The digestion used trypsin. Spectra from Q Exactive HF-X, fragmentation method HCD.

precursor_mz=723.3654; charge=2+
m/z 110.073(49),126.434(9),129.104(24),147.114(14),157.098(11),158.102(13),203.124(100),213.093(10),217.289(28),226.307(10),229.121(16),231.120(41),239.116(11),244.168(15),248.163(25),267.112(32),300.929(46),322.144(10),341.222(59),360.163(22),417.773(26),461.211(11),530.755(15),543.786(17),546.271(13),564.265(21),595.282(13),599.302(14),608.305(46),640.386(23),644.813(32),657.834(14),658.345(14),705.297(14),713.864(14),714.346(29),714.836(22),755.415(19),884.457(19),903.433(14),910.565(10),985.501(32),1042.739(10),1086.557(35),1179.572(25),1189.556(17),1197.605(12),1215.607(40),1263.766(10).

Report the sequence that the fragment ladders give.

Precursor (2+) at m/z 723.3654: neutral mass 1444.716 Da.

In the y series, reading runs from the C-terminus and begins at water plus a proton (19.018):
y1 147.114: +128.096 = K
y2 244.168: +97.054 = P
y3 341.222: +97.054 = P
y? 640.386: +299.164 = a gap that fits L/I + W (order open)
y? 755.415: +115.029 = D
y? 884.457: +129.042 = E
y? 985.501: +101.044 = T
y? 1086.557: +101.056 = T
y? 1215.607: +129.050 = E
Delta (MH+ - last y): 230.12 = a gap that fits M + V (order open)

b-ion ladder, read starting at the N-terminus, from a single proton (1.007):
b2 231.120: +230.113 = a gap that fits M + V (order open)
b3 360.163: +129.043 = E
b4 461.211: +101.048 = T

Result: {230.113}ETTED{299.164}PPK, incomplete where a mass is shown.

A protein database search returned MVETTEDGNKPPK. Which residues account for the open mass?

MV accounts for the 230.113 gap (calc. 230.109).
GNK accounts for the 299.164 gap (calc. 299.159).
The peptide's calculated mass is 1444.687 Da.

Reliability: 90%
Labelled peaks: 203.124: a2, 341.222: y3, 608.305: y11²⁺, 231.120: b2, 1215.607: y11, 1086.557: y10, 985.501: y9, 714.346: p-H2O²⁺, 129.104: y1-H2O, 640.386: y6, 714.836: p-NH3²⁺, 360.163: b3, 755.415: y7, 884.457: y8, 543.786: y10²⁺, 229.121: int(VE), 244.168: y2, 599.302: y11-H2O²⁺, 147.114: y1, 657.834: y12²⁺, 1197.605: y11-H2O, 461.211: b4